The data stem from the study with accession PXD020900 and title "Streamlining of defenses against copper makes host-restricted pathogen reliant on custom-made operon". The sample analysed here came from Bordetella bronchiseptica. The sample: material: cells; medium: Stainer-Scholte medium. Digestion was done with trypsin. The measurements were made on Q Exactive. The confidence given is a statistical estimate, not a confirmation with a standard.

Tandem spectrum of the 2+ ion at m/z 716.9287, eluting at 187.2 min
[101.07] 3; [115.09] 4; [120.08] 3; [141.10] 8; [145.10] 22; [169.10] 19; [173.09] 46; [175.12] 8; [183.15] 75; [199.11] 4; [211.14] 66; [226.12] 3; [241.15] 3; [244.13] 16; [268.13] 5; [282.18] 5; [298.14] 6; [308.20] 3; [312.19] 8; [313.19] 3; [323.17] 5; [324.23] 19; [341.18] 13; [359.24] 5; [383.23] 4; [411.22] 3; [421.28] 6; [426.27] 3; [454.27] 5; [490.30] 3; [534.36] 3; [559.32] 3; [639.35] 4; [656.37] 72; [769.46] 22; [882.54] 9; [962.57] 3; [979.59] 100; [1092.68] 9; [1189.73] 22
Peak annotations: 141.10 -> int. AP-CO | 145.10 -> a2 | 169.10 -> int. AP | 173.09 -> b2 | 175.12 -> y1 | 183.15 -> int. PL-CO | 211.14 -> int. PL | 226.12 -> b3-H2O | 244.13 -> b3 | 282.18 -> int. APL | 298.14 -> int. PAE | 308.20 -> int. PLP | 313.19 -> a4 | 323.17 -> b4-H2O | 324.23 -> int. LPL | 341.18 -> b4 | 359.24 -> y3 | 411.22 -> int. LPAE | 421.28 -> int. PLPL | 426.27 -> a5 | 454.27 -> b5 | 490.30 -> y9++ | 534.36 -> int. PLPLL | 559.32 -> y5 | 639.35 -> y6-NH3 | 656.37 -> y6 | 769.46 -> y7 | 882.54 -> y8 | 962.57 -> y9-NH3 | 979.59 -> y9 | 1092.68 -> y10 | 1189.73 -> y11
Shortlist:
#1 TAAPLPLLPAELAR	0.99
Precursor error: -1.5 ppm
Explained intensity: 95%
Protein: ABC transporter, substrate-binding protein, family 5 (L490_4417, A0ABR4RPY4)
Neutral mass: 1431.843 Da